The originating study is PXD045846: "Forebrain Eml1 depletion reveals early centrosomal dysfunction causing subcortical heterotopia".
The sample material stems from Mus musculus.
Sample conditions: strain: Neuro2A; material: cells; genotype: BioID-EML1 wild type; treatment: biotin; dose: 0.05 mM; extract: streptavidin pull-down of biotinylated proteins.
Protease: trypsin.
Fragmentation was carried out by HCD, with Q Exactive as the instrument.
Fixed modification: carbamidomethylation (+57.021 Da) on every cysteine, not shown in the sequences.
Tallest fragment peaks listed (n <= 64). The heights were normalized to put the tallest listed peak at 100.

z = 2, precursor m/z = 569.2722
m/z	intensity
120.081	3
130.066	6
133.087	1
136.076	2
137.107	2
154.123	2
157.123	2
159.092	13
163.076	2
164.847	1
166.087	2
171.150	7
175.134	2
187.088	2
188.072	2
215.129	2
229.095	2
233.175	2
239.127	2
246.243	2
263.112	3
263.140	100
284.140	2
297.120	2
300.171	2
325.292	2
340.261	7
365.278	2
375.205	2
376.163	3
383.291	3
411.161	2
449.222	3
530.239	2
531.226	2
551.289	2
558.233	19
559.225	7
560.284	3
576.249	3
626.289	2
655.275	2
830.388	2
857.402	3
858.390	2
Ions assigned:
immonium F: 120.081
immonium W: 159.092
y1+: 166.087
internal-NN: 229.095
y2+: 263.140
internal-WP: 284.140
b3-H2O+: 297.120
internal-LW: 300.171
internal-NFL: 375.205
internal-NNF: 376.163
b4-H2O+: 411.161
y3+: 449.222
b5-H2O+: 558.233
b5-NH3+: 559.225
b5+: 576.249
b7-H2O+: 857.402
b7-NH3+: 858.390
Likeliest peptide: EANNFLWPF
How sure: very strong
Modifications: none
Chemical formula: C56H72N12O14
Backbone bonds with an ion: 4 of 8
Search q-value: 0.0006
Organism: Mus musculus
Cleavage: one end was not made by the enzyme
Order not shown by the fragments: E1-F5